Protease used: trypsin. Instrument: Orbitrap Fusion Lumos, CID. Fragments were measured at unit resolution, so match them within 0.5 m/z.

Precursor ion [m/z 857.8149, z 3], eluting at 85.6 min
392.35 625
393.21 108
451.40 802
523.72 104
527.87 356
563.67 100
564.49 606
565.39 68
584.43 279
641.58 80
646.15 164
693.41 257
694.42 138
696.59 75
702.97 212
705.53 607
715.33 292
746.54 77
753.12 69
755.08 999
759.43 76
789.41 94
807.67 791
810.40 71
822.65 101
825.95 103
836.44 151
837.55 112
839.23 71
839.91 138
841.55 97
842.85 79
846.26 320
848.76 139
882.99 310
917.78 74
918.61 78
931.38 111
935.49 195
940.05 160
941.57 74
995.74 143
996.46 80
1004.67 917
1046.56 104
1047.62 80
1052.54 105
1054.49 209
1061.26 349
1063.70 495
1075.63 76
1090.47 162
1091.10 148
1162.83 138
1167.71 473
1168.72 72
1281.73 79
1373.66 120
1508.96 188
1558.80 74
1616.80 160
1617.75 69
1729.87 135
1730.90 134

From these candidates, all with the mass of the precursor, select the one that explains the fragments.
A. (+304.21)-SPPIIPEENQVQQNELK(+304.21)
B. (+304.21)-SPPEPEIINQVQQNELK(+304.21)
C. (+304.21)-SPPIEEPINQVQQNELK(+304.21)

The answer is (+304.21)-SPPEPEIINQVQQNELK(+304.21), option B. The matched b and y ions number 14 for A, 18 for B and 16 for C.

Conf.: confident
Annotated peaks:
ion	m/z
y1	451.40
y2	564.49
y3	693.41
y4	807.67
y5	935.49
y6	1063.70
y7	1162.83
y8^2+	646.15
y9^2+	702.97
y10^2+	759.43
y16^2+	1090.47
b1	392.35
b4	715.33
b6	941.57
b7	1054.49
b7^2+	527.87
b8	1167.71
b8^2+	584.43
b9	1281.73
b9^2+	641.58
b10^2+	705.53
b11	1508.96
b11^2+	755.08
b13^2+	882.99
b14^2+	940.05
b15^2+	1004.67
b16^2+	1061.26
y4-H2O	789.41
y5-H2O	917.78
y5-NH3	918.61
y6-NH3	1046.56
b10-H2O^2+	696.59
b15-H2O^2+	995.74
b1 isotope	393.21
y2 isotope	565.39
y3 isotope	694.42
y6-NH3 isotope	1047.62
b8 isotope	1168.72